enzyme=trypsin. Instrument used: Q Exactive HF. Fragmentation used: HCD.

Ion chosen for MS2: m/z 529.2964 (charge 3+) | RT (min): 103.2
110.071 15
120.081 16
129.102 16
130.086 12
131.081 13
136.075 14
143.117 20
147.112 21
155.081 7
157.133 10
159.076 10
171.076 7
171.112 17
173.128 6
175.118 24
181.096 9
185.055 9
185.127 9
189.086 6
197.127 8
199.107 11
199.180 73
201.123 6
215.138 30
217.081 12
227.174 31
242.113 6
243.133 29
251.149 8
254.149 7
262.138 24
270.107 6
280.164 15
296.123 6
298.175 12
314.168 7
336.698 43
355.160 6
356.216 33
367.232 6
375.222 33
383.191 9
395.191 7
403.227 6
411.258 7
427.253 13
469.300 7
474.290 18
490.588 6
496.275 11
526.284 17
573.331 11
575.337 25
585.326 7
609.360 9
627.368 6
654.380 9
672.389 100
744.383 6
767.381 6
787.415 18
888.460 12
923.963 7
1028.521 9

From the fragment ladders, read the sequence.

The precursor ion at m/z 529.2964 carries charge 3+, so its neutral mass is 1584.867 Da.

The y series goes from the C-terminus, and its starting value is water plus a proton (19.018):
y1 147.112: +128.094 = K
y2 262.138: +115.026 = D
y3 375.222: +113.084 = L/I
y4 474.290: +99.068 = V
y5 575.337: +101.047 = T
y6 672.389: +97.052 = P
y7 787.415: +115.026 = D
y8 888.460: +101.045 = T
Final y -> MH+: 697.41 = a gap (residues unknown)

Reading the b ions from the N-terminus, with a proton (1.007) as the start:
b2 227.174: +226.167 = maybe L/I + L/I
b3 356.216: +129.042 = E
b4 469.300: +113.084 = L/I
b6 627.368: +158.068 = a gap that may be A + S, or G + T (this step gives no order)

The complement of y 888.460 lies 71.05 from b 627.368: A

Putting the steps together: [gap 226.167]EL[gap 158.068]ATDPTVLDK. This is not a full sequence. L is written for L/I.

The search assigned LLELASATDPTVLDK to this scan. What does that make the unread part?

226.167 = LL (calculated 226.168)
158.068 = AS (calculated 158.069)
Its calculated mass is 1584.861 Da, and the precursor gives 1584.867.

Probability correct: 0.99
Identified fragments: 129.102 y1-H2O, 130.086 y1-NH3, 131.081 internal-AS-CO, 147.112 y1, 157.133 internal-LA-CO, 159.076 internal-AS, 171.112 internal-PT-CO, 173.128 internal-TV-CO, 181.096 internal-PT-H2O, 185.127 internal-LA, 189.086 internal-TD-CO, 199.107 internal-PT, 199.180 a2, 201.123 internal-TV, 215.138 internal-LE-CO, 217.081 internal-TD, 227.174 b2, 243.133 internal-LE, 262.138 y2, 280.164 internal-PTV-H2O, 298.175 internal-PTV, 314.168 internal-ELA, 336.698 y6++, 356.216 b3, 375.222 y3, 411.258 internal-PTVL, 427.253 internal-LELA, 469.300 b4, 474.290 y4, 526.284 internal-PTVLD, 575.337 y5, 609.360 b6-H2O, 627.368 b6, 654.380 y6-H2O, 672.389 y6, 787.415 y7, 888.460 y8, 1028.521 y10-H2O